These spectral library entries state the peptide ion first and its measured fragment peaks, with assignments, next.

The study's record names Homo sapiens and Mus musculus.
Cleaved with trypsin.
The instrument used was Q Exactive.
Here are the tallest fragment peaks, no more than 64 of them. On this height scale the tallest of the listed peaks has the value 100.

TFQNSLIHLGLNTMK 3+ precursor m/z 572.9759
120.08	88	imm. F
129.10	40	y1-H2O
130.09	11	y1-NH3
136.08	17	?
143.12	8	?
147.11	20	y1
155.08	8	?
157.13	10	?
171.15	27	?
173.13	65	?
175.12	32	?
185.13	12	?
199.14	9	?
201.12	37	?
203.10	43	?
219.11	8	?
221.13	100	a2
229.12	10	?
231.10	90	?
249.12	12	b2
294.18	9	?
330.17	34	?
403.23	8	?
414.75	17	?
457.25	9	y8^2
469.25	12	?
497.28	24	?
499.91	13	?
504.32	21	?
516.31	19	?
568.32	16	?
571.31	9	?
615.35	10	?
629.31	7	?
629.41	8	?
629.82	16	?
632.38	8	?
663.35	22	y6
670.87	12	y12^2
684.40	9	?
693.85	9	?
694.34	22	?
713.38	14	?
716.43	58	?
725.90	8	y13-H2O^2
726.39	29	y13-NH3^2
731.45	8	?
734.90	9	y13^2
749.36	11	?
749.86	17	?
750.35	13	?
757.87	16	?
758.37	51	?
759.36	16	?
763.42	8	?
768.44	7	?
776.43	12	y7
815.50	49	?
828.50	11	?
885.52	14	?
913.49	25	y8
914.57	43	?
918.48	10	?
1026.58	7	y9
P(correct): 99%

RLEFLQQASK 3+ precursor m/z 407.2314
86.10	100	imm. L/I
87.06	6	?
88.04	5	?
101.07	14	imm. Q
102.06	7	imm. E
104.05	9	?
110.07	10	?
115.09	7	?
120.08	61	imm. F
129.05	7	?
129.10	34	y1-H2O
130.09	12	y1-NH3
136.08	7	?
143.12	14	?
147.11	21	y1
157.10	5	?
170.06	17	?
171.11	4	?
173.06	5	?
175.12	21	?
183.11	4	?
190.08	4	?
197.13	4	?
201.12	5	?
213.09	6	?
233.10	4	?
233.16	6	?
234.14	8	y2
239.97	11	?
240.10	4	?
246.16	7	?
288.20	8	?
301.11	4	?
301.14	7	?
304.16	4	?
305.18	6	y3
312.71	4	?
338.18	4	?
359.24	4	?
370.70	5	?
375.20	4	?
376.19	6	?
389.18	5	?
399.23	23	b3
401.29	14	?
415.24	4	?
416.21	7	y4-NH3
473.28	7	?
514.37	16	?
518.31	8	a4
522.27	4	?
523.27	6	?
525.76	4	?
526.26	4	?
532.27	4	?
537.83	7	?
543.29	4	y5-H2O
544.27	14	y5-NH3
546.30	35	b4
561.30	6	y5
631.39	4	a5
645.36	8	?
659.39	8	b5
670.34	7	?
P(correct): 99%